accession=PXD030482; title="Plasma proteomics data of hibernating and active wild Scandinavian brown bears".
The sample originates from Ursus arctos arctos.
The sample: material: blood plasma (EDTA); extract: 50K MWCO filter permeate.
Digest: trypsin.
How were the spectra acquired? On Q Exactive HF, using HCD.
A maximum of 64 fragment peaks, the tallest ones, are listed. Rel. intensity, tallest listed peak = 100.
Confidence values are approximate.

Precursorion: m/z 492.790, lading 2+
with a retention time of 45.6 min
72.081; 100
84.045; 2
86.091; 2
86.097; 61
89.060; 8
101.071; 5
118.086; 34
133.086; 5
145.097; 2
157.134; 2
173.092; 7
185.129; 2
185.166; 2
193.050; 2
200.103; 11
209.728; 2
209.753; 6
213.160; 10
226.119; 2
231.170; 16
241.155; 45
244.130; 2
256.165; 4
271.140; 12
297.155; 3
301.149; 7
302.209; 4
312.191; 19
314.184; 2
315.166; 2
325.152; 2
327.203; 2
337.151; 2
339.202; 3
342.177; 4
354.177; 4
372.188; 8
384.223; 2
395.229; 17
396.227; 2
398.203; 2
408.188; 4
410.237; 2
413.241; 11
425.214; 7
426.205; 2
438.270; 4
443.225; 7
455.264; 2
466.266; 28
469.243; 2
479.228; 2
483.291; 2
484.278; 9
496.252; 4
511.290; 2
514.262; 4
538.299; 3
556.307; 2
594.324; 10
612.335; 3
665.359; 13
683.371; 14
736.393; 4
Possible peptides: {"[+27.9949]-LVATAQAALV": "highly likely, 90%"}
Modifications: formylation on the N-terminus | Matched intensity: 82% | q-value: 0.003 | Measured neutral mass: 983.565 Da
Matched peaks:
72.081; 100 [imm. V]
84.045; 2 [imm. Q-NH3]
86.091; 2 [n/a]
86.097; 61 [imm. L/I]
89.060; 8 [n/a]
101.071; 5 [imm. Q]
118.086; 34 [y1]
133.086; 5 [n/a]
145.097; 2 [internal-AT-CO]
157.134; 2 [internal-AL-CO]
173.092; 7 [internal-AT]
185.129; 2 [internal-AL]
185.166; 2 [n/a]
193.050; 2 [n/a]
200.103; 11 [internal-AQ]
209.728; 2 [n/a]
209.753; 6 [n/a]
213.160; 10 [a2]
226.119; 2 [internal-ATA-H2O]
231.170; 16 [y2]
241.155; 45 [b2]
244.130; 2 [internal-ATA]
256.165; 4 [internal-AAL]
271.140; 12 [internal-AQA]
297.155; 3 [n/a]
301.149; 7 [internal-TAQ]
302.209; 4 [y3]
312.191; 19 [b3]
314.184; 2 [n/a]
315.166; 2 [n/a]
325.152; 2 [n/a]
327.203; 2 [n/a]
337.151; 2 [n/a]
339.202; 3 [n/a]
342.177; 4 [internal-AQAA]
354.177; 4 [n/a]
372.188; 8 [internal-ATAQ]
384.223; 2 [internal-QAAL]
395.229; 17 [b4-H2O]
396.227; 2 [n/a]
398.203; 2 [n/a]
408.188; 4 [n/a]
410.237; 2 [n/a]
413.241; 11 [b4]
425.214; 7 [n/a]
426.205; 2 [n/a]
438.270; 4 [n/a]
443.225; 7 [n/a]
455.264; 2 [n/a]
466.266; 28 [b5-H2O]
469.243; 2 [n/a]
479.228; 2 [n/a]
483.291; 2 [n/a]
484.278; 9 [b5]
496.252; 4 [n/a]
511.290; 2 [n/a]
514.262; 4 [n/a]
538.299; 3 [n/a]
556.307; 2 [n/a]
594.324; 10 [b6-H2O]
612.335; 3 [b6]
665.359; 13 [b7-H2O]
683.371; 14 [b7]
736.393; 4 [b8-H2O]